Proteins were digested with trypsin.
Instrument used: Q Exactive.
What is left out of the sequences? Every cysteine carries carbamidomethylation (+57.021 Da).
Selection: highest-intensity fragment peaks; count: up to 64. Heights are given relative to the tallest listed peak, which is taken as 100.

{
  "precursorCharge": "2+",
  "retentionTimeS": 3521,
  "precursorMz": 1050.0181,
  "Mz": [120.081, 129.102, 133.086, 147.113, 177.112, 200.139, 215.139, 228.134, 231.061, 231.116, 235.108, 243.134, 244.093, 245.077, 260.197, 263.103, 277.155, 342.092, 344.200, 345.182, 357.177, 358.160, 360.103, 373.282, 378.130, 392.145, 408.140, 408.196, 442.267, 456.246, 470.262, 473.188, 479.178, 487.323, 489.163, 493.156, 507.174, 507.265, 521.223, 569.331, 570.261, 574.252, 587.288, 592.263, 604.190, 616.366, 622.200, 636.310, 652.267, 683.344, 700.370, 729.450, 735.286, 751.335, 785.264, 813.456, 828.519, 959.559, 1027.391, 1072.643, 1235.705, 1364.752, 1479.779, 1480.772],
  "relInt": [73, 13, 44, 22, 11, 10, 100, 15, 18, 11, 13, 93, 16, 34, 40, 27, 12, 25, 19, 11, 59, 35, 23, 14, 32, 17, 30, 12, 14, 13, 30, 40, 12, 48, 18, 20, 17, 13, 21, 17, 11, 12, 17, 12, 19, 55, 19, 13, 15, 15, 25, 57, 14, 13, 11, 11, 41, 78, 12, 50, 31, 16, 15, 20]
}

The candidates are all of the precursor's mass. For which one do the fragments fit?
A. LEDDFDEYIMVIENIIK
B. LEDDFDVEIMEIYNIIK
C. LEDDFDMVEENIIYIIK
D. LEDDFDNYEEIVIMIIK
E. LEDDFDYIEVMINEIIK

LEDDFDEYIMVIENIIK, listed as A.

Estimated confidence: very strong, 99%
Labelled peaks: [(215.139, "a2+"), (243.134, "b2+"), (959.559, "y8+"), (120.081, "imm(F)"), (357.177, "internal IEN"), (729.450, "y6+"), (616.366, "y5+"), (1072.643, "y9+"), (487.323, "y4+"), (828.519, "y7+"), (473.188, "b4+"), (260.197, "y2+"), (358.160, "b3+"), (245.077, "internal ED"), (378.130, "internal DDF"), (1235.705, "y10+"), (408.140, "internal DEY"), (470.262, "internal IENI"), (263.103, "internal DF"), (342.092, "internal EDD-H2O"), (360.103, "internal EDD"), (147.113, "y1+"), (521.223, "internal DEYI"), (1480.772, "y12+ M+1"), (493.156, "internal DDFD"), (344.200, "internal IMV"), (231.061, "internal DD"), (507.174, "internal EDDF"), (392.145, "internal FDE"), (1364.752, "y11+"), (244.093, "internal EN"), (228.134, "internal NI"), (1479.779, "y12+"), (373.282, "y3+"), (735.286, "b6+"), (456.246, "internal VIEN"), (507.265, "internal YIMV"), (129.102, "y1-H2O+"), (235.108, "internal DF-CO"), (408.196, "internal YIM"), (1027.391, "b8+"), (277.155, "internal YI"), (231.116, "internal MV"), (200.139, "internal NI-CO")]